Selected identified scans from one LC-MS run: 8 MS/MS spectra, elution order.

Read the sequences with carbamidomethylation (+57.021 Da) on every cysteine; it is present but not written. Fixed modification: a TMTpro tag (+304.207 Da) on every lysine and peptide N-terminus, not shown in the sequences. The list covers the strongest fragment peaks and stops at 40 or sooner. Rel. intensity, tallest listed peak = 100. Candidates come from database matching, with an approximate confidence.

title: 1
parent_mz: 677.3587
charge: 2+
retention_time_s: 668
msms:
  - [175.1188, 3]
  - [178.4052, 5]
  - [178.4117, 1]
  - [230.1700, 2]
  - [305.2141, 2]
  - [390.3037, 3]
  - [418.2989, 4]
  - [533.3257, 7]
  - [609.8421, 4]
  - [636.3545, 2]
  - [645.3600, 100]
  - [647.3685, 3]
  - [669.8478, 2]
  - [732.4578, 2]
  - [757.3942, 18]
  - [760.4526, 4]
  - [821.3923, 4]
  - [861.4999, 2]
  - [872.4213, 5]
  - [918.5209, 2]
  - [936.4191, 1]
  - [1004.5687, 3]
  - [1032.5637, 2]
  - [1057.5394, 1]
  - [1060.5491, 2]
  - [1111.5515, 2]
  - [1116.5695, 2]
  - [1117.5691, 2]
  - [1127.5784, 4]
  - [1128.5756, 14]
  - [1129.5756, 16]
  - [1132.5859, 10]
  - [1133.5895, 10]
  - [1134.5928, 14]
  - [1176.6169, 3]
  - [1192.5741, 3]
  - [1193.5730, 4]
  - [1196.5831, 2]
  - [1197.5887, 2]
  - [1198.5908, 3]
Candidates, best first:
1) IDGGITGNM[+15.9949]R 90%
Peak identities: 175.1188 -> y1+, 821.3923 -> y8+, 936.4191 -> y9+, 418.2989 -> b1+, 533.3257 -> b2+, 647.3685 -> b4+, 760.4526 -> b5+, 861.4999 -> b6+, 918.5209 -> b7+, 1032.5637 -> b8+, 757.3942 -> y8-CH4SO+, 872.4213 -> y9-CH4SO+, 390.3037 -> a1+, 732.4578 -> a5+, 1004.5687 -> a8+, 645.3600 -> parent-CH4SO++, 305.2141 -> whole tag

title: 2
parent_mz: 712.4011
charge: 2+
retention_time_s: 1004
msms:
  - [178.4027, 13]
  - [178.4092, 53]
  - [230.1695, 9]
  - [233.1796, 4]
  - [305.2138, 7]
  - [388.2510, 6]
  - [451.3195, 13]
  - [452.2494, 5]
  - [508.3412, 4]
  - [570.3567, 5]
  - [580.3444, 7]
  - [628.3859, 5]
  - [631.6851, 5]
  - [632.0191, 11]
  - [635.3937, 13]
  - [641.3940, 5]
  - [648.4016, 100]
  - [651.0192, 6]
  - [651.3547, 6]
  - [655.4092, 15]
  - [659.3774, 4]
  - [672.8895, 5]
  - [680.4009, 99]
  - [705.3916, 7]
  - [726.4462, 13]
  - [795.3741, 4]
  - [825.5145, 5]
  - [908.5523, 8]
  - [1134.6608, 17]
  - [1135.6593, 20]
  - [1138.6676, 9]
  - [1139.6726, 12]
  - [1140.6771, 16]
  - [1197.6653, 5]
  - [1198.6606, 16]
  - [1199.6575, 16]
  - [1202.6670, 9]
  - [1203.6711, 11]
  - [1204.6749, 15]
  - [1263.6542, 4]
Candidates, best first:
1) M[+15.9949]M[+15.9949]VAGFK 90%
Peak identities: 451.3195 -> y1+, 655.4092 -> y3+, 726.4462 -> y4+, 825.5145 -> y5+, 452.2494 -> b1+, 908.5523 -> y6-CH4SO+, 705.3916 -> b4-CH4SO+, 680.4009 -> parent-CH4SO++, 305.2138 -> whole tag

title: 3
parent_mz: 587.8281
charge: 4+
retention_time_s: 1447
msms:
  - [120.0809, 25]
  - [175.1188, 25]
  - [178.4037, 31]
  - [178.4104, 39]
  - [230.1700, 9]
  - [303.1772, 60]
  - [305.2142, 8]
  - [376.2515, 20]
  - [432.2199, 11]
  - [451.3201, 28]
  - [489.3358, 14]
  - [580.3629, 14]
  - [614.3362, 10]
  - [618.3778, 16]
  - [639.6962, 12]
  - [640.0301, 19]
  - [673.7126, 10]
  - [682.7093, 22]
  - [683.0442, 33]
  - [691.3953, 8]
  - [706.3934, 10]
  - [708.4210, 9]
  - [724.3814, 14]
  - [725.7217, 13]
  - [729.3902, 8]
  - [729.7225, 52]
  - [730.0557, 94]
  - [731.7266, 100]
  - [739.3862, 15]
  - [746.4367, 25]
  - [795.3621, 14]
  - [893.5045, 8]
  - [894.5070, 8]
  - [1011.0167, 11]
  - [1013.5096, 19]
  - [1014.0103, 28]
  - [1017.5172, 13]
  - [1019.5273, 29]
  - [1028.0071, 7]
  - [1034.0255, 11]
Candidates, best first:
1) AFREEAIKFSEEQR 99%
Peak identities: 175.1188 -> y1+, 303.1772 -> y2+, 432.2199 -> y3+, 795.3621 -> y6+, 614.3362 -> y7++, 706.3934 -> y9++, 376.2515 -> b1+, 639.6962 -> b11+++, 682.7093 -> b12+++, 120.0809 -> F immonium, 305.2142 -> whole tag, 640.0301 -> b11+++ M+1, 683.0442 -> b12+++ M+1

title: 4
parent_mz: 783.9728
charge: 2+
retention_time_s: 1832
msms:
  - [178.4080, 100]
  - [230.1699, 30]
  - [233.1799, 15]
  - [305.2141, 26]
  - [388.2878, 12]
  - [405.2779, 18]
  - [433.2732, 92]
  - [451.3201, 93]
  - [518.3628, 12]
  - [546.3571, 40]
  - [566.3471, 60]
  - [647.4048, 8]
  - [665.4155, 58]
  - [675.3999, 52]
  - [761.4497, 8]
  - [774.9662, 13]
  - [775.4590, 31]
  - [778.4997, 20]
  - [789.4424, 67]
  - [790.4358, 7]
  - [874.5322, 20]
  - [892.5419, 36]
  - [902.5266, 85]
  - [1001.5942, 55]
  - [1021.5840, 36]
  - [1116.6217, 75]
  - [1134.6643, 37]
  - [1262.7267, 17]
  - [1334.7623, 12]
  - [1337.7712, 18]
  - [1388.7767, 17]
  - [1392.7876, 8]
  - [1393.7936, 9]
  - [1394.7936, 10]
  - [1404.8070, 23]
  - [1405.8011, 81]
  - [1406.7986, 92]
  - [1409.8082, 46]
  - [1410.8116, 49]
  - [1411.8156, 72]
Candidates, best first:
1) QIENIVDK 99%
Peak identities: 451.3201 -> y1+, 566.3471 -> y2+, 665.4155 -> y3+, 778.4997 -> y4+, 892.5419 -> y5+, 1021.5840 -> y6+, 1134.6643 -> y7+, 433.2732 -> b1+, 546.3571 -> b2+, 675.3999 -> b3+, 789.4424 -> b4+, 902.5266 -> b5+, 1001.5942 -> b6+, 1116.6217 -> b7+, 874.5322 -> y5-H2O+, 405.2779 -> a1+, 518.3628 -> a2+, 647.4048 -> a3+, 761.4497 -> a4+, 774.9662 -> parent-H2O++, 775.4590 -> parent-NH3++, 305.2141 -> whole tag

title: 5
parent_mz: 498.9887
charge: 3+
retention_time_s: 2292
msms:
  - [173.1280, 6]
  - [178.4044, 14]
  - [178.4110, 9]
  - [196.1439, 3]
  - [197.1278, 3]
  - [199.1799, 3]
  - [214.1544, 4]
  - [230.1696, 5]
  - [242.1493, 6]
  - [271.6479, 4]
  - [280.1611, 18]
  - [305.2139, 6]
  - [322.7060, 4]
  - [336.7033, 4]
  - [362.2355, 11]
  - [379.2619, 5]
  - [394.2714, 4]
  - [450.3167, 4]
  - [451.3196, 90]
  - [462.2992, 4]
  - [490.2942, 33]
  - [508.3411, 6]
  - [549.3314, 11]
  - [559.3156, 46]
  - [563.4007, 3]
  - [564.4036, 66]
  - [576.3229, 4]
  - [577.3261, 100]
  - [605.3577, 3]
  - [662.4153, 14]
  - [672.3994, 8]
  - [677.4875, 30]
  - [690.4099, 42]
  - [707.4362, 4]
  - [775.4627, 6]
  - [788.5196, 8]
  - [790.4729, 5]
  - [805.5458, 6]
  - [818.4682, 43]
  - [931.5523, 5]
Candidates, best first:
1) GQSLQLLK 99%
Peak identities: 451.3196 -> y1+, 564.4036 -> y2+, 677.4875 -> y3+, 805.5458 -> y4+, 362.2355 -> b1+, 490.2942 -> b2+, 577.3261 -> b3+, 690.4099 -> b4+, 818.4682 -> b5+, 931.5523 -> b6+, 788.5196 -> y4-NH3+, 559.3156 -> b3-H2O+, 672.3994 -> b4-H2O+, 462.2992 -> a2+, 549.3314 -> a3+, 662.4153 -> a4+, 790.4729 -> a5+, 214.1544 -> int. LQ-CO, 242.1493 -> int. LQ, 305.2139 -> whole tag

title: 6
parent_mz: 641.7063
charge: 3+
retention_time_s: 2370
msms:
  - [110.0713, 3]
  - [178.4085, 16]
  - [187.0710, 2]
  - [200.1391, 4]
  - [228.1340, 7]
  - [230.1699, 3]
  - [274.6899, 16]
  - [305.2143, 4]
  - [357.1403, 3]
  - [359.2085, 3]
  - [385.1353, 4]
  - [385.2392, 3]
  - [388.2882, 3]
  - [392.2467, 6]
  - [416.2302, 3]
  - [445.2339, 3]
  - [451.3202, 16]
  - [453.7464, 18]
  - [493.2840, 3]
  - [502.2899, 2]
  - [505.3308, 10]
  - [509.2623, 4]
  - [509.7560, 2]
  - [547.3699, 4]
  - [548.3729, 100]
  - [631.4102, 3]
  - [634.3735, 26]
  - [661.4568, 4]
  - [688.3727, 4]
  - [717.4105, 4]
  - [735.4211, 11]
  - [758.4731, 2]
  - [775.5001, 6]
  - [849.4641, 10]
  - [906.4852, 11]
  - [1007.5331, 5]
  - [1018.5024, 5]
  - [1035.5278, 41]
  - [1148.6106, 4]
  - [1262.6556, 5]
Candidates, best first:
1) SLETNGEINLPK 99%
Peak identities: 451.3202 -> y1+, 548.3729 -> y2+, 274.6899 -> y2++, 661.4568 -> y3+, 775.5001 -> y4+, 392.2467 -> b1+, 505.3308 -> b2+, 634.3735 -> b3+, 735.4211 -> b4+, 849.4641 -> b5+, 906.4852 -> b6+, 1035.5278 -> b7+, 1148.6106 -> b8+, 1262.6556 -> b9+, 758.4731 -> y4-NH3+, 717.4105 -> b4-H2O+, 1018.5024 -> b7-NH3+, 1007.5331 -> a7+, 187.0710 -> int. GE, 200.1391 -> int. IN-CO, 228.1340 -> int. IN, 305.2143 -> whole tag

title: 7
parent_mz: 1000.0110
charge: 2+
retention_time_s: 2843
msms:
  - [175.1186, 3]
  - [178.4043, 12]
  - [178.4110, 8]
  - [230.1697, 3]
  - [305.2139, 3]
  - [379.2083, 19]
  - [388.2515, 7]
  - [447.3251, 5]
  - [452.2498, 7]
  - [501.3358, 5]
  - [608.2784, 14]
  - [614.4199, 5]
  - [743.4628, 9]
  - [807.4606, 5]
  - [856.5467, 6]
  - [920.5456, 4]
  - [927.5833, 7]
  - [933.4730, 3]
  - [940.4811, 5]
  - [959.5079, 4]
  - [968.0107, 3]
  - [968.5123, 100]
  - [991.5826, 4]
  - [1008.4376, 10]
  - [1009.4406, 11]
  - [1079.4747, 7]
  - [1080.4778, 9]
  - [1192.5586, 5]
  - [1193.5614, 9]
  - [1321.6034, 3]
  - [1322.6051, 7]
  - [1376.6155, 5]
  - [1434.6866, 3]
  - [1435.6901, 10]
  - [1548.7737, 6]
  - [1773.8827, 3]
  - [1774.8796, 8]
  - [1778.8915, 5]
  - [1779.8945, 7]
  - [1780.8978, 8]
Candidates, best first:
1) M[+15.9949]ILEIAPTSDNDFGR 99%
Peak identities: 175.1186 -> y1+, 379.2083 -> y3+, 608.2784 -> y5+, 1008.4376 -> y9+, 1079.4747 -> y10+, 1192.5586 -> y11+, 1321.6034 -> y12+, 1434.6866 -> y13+, 452.2498 -> b1+, 807.4606 -> b4+, 920.5456 -> b5+, 991.5826 -> b6+, 501.3358 -> b2-CH4SO+, 614.4199 -> b3-CH4SO+, 743.4628 -> b4-CH4SO+, 856.5467 -> b5-CH4SO+, 927.5833 -> b6-CH4SO+, 968.0107 -> parent-CH4SO++, 305.2139 -> whole tag, 1009.4406 -> y9+ M+1

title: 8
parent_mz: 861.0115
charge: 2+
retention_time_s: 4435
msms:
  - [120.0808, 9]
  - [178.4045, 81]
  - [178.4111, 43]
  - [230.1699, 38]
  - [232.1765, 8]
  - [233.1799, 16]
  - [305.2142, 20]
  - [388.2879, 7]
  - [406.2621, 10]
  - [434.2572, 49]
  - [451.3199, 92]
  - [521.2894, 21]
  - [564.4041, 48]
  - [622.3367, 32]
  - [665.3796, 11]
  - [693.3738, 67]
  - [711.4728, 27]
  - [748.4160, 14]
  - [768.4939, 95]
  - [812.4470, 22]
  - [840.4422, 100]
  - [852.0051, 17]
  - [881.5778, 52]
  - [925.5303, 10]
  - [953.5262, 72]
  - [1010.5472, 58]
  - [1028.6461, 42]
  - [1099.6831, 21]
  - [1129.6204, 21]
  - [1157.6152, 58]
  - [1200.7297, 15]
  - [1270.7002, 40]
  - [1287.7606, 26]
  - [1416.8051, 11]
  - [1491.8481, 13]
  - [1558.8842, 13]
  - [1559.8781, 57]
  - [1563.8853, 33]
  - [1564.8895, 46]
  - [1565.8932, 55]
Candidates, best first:
1) ESTAFLGFLK 99%
Peak identities: 451.3199 -> y1+, 564.4041 -> y2+, 711.4728 -> y3+, 768.4939 -> y4+, 881.5778 -> y5+, 1028.6461 -> y6+, 1099.6831 -> y7+, 1200.7297 -> y8+, 1287.7606 -> y9+, 434.2572 -> b1+, 521.2894 -> b2+, 622.3367 -> b3+, 693.3738 -> b4+, 840.4422 -> b5+, 953.5262 -> b6+, 1010.5472 -> b7+, 1157.6152 -> b8+, 1270.7002 -> b9+, 406.2621 -> a1+, 665.3796 -> a4+, 812.4470 -> a5+, 925.5303 -> a6+, 1129.6204 -> a8+, 852.0051 -> parent-H2O++, 120.0808 -> F immonium, 305.2142 -> whole tag

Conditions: The sample was obtained from Homo sapiens. The enzyme used for digestion was trypsin. Spectra were recorded on Orbitrap Fusion Lumos using HCD fragmentation.